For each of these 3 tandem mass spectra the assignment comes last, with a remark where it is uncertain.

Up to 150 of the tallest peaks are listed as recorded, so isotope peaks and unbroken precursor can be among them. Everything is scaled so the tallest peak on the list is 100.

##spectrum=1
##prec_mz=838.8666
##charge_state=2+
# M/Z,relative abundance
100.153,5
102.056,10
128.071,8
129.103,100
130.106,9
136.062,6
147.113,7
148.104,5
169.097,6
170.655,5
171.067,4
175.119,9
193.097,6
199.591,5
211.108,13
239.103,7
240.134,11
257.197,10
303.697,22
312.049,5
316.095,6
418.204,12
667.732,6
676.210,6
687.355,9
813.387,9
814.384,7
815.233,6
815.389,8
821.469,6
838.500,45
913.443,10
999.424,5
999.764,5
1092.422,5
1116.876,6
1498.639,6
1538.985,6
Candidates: unidentified

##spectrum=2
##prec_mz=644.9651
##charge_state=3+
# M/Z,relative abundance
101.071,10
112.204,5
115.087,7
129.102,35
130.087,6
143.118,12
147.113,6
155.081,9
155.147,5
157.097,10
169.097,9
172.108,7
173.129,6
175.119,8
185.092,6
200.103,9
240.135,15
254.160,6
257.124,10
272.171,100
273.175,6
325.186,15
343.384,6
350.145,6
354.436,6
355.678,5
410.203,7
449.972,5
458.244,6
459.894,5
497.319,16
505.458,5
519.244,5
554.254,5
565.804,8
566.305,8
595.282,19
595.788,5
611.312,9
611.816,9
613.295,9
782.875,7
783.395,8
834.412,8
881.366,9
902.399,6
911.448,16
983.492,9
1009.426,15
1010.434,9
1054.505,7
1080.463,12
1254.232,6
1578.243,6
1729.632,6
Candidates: none found

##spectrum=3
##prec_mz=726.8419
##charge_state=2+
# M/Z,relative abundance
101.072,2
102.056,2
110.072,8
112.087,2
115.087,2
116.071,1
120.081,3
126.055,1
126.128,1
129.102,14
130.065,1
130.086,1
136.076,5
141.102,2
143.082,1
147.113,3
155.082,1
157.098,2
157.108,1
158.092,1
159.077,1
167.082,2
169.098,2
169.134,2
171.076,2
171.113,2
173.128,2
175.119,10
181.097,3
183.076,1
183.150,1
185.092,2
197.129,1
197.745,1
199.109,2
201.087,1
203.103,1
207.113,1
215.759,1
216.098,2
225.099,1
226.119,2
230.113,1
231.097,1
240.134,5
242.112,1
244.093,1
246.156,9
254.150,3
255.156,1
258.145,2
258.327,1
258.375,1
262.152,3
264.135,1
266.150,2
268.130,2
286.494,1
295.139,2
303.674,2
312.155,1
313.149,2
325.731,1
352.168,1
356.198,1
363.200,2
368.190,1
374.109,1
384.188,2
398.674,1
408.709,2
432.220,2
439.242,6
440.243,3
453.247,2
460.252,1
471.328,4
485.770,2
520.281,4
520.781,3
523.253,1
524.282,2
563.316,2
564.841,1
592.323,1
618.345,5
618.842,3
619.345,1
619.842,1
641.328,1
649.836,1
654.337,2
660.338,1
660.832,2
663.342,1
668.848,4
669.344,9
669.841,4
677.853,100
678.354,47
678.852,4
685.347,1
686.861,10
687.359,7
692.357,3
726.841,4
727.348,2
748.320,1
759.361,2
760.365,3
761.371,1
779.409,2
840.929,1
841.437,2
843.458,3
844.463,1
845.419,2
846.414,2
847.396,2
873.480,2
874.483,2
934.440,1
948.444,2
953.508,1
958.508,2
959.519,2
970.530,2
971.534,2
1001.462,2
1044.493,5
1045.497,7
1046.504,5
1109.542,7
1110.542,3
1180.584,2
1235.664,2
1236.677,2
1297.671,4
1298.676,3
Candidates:
1. GNS(ph)RLNIWGEAR	secure, 99%
Peak annotations:
- 102.056: immonium E
- 112.087: immonium R-NH3
- 157.108: y(1)-H2O+
- 158.092: y(1)-NH3+
- 175.119: y(1)+
- 246.156: y(2)+
- 432.220: y(4)+
- 592.323: y(10)-H3PO4++
- 677.853: prec-H3PO4++
- 678.354: prec-H3PO4++ isotope
- 678.852: prec-H3PO4++ 2nd isotope
- 726.841: prec++
- 727.348: prec++ isotope
- 845.419: y(7)+
- 958.508: y(8)+
- 959.519: y(8)+ isotope
- 1109.542: b(10)-H3PO4+
- 1110.542: b(10)-H3PO4+ isotope
- 1180.584: b(11)-H3PO4+
- 1297.671: y(11)-H3PO4+
- 1298.676: y(11)-H3PO4+ isotope

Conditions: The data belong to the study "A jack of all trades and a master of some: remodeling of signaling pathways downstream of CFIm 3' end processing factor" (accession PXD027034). Derived from Homo sapiens. Spectrometer: Q Exactive HF.